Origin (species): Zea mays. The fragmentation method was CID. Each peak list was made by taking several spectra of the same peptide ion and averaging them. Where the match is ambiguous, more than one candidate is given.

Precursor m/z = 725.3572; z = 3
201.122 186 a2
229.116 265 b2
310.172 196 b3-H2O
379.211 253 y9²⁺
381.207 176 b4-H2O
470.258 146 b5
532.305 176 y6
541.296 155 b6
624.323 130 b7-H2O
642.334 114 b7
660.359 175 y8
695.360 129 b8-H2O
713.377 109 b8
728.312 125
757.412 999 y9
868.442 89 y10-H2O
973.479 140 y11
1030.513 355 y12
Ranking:
1) EVVAAATASDGTAGSEPGASGIAGK (90%)
Molecular formula: C89H148N26O37
Cleavages seen: 10 of 24
Stretches of unproven order: E1-V2, V3-A5, S9-A13, S15-E16, G18-A19, S20-K25